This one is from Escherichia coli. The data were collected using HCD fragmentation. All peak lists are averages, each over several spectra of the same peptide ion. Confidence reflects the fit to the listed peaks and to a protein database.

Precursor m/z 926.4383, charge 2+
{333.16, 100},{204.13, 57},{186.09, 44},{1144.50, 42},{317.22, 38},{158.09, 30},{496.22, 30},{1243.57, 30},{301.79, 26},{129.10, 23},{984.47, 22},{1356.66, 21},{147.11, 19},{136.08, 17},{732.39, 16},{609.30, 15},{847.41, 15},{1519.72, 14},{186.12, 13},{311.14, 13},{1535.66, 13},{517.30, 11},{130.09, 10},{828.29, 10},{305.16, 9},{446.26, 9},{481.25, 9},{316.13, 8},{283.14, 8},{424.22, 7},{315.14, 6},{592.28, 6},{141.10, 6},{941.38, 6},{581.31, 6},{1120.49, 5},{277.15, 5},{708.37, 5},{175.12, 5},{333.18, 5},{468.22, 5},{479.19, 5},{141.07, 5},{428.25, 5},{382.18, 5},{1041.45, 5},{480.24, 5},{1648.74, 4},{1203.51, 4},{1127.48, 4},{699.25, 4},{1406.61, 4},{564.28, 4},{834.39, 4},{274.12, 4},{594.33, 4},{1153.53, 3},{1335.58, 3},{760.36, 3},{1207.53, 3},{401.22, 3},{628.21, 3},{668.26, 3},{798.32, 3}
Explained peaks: 129.10 = y(1)-H2O, 130.09 = y(1)-NH3, 136.08 = Imm-Y, 147.11 = y(1), 158.09 = a(2), 186.09 = b(2), 186.12 = y(2)-H2O, 204.13 = y(2), 277.15 = YL internal, 283.14 = FY-CO internal, 305.16 = a(3), 311.14 = FY internal, 315.14 = b(3)-H2O, 316.13 = b(3)-NH3, 317.22 = y(3), 333.16 = b(3), 382.18 = AFY internal, 424.22 = FYL internal, 428.25 = y(4)-H2O, 446.26 = y(4), 468.22 = a(4), 479.19 = b(4)-NH3, 496.22 = b(4), 517.30 = y(5), 581.31 = a(5), 592.28 = b(5)-NH3, 609.30 = b(5), 708.37 = b(6), 732.39 = y(7), 760.36 = y(13)++, 847.41 = y(8), 984.47 = y(9), 1120.49 = b(9), 1127.48 = y(10)-NH3, 1144.50 = y(10), 1207.53 = b(10), 1243.57 = y(11), 1335.58 = b(11), 1356.66 = y(12), 1406.61 = b(12), 1519.72 = y(13), 1535.66 = b(13), 1648.74 = b(14)
Best hit: NAFYLVC(+57.02)HDSQAELGK
Conf.: 0.99
Modified residues: carbamidomethylation on C7
Formula: C81H122N22O26S
Bond coverage: 14 of 15
Source protein: Glycine cleavage system transcriptional activator (gcvA, P0A9F6)
Residues: 265-280
Taxon: Escherichia coli